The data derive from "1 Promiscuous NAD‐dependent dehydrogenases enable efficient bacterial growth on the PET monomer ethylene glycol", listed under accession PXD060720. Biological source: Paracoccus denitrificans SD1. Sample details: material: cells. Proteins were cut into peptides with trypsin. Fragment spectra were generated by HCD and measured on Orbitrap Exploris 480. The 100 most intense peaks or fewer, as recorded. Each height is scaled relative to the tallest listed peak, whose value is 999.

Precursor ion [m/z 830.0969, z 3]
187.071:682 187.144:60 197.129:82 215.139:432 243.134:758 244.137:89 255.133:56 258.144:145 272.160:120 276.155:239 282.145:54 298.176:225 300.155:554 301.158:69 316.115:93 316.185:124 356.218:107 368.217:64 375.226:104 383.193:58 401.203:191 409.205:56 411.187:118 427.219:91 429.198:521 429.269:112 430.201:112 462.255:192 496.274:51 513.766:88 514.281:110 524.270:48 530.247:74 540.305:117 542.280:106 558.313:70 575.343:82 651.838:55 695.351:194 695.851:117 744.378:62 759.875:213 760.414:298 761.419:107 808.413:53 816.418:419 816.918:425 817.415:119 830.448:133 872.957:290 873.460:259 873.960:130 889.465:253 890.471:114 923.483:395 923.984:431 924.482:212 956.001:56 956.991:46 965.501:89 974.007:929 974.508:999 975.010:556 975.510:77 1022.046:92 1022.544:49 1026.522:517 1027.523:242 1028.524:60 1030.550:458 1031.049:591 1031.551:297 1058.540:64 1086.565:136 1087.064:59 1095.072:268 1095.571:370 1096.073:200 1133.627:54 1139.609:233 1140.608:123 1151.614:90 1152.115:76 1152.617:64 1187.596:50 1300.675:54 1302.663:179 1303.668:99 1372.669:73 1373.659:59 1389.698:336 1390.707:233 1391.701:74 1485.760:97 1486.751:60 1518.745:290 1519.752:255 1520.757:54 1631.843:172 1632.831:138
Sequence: GELEITTLLESYLHEGQLSVEK
Match confidence: 0.99
Runners-up: -
Theoretical neutral mass: 2487.2744 Da
Precursor mass error: -2.2 ppm
Share of listed intensity explained: 92%
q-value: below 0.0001
Protein match: Glucose-1-phosphate thymidylyltransferase (Pden_2119, A1B3W7)
Position in protein: 203-224
Taxon: Paracoccus denitrificans
Observed mass: 2487.269 Da
Order not fixed by the main ion series: G1-E2, G16-Q17, E21-K22
Annotation: {"187.071": "b2", "187.144": "IT-CO internal", "197.129": "IT-H2O internal", "215.139": "IT internal", "243.134": "EL internal", "244.137": "EL internal isotope", "258.144": "y2-H2O", "272.160": "a3", "276.155": "y2", "282.145": "b3-H2O", "298.176": "ITT-H2O internal", "300.155": "b3", "301.158": "b3 isotope", "316.185": "ITT internal", "356.218": "LEI internal", "375.226": "y3", "401.203": "a4", "411.187": "b4-H2O", "429.198": "b4", "429.269": "ITTL internal", "430.201": "b4 isotope", "462.255": "y4", "513.766": "y9++", "524.270": "b5-H2O", "542.280": "b5", "558.313": "y5-NH3", "575.343": "y5", "651.838": "y11++", "695.351": "y12++", "695.851": "y12++ isotope", "744.378": "b7", "759.875": "y13++", "760.414": "y7", "761.419": "y7 isotope", "816.418": "y14++", "816.918": "y14++ isotope", "817.415": "y14++ 2nd isotope", "872.957": "y15++", "873.460": "y15++ isotope", "873.960": "y15++ 2nd isotope", "889.465": "y8", "890.471": "y8 isotope", "923.483": "y16++", "923.984": "y16++ isotope", "924.482": "y16++ 2nd isotope", "965.501": "y17-NH3++", "974.007": "y17++", "974.508": "y17++ isotope", "975.010": "y17++ 2nd isotope", "975.510": "y17++ 3rd isotope", "1022.046": "y18-NH3++", "1022.544": "y18-NH3++ isotope", "1026.522": "y9", "1027.523": "y9 isotope", "1028.524": "y9 2nd isotope", "1030.550": "y18++", "1031.049": "y18++ isotope", "1031.551": "y18++ 2nd isotope", "1086.565": "y19-NH3++", "1087.064": "y19-NH3++ isotope", "1095.072": "y19++", "1095.571": "y19++ isotope", "1096.073": "y19++ 2nd isotope", "1139.609": "y10", "1140.608": "y10 isotope", "1151.614": "y20++", "1152.115": "y20++ isotope", "1152.617": "y20++ 2nd isotope", "1302.663": "y11", "1303.668": "y11 isotope", "1372.669": "y12-NH3", "1389.698": "y12", "1390.707": "y12 isotope", "1391.701": "y12 2nd isotope", "1518.745": "y13", "1519.752": "y13 isotope", "1520.757": "y13 2nd isotope", "1631.843": "y14"}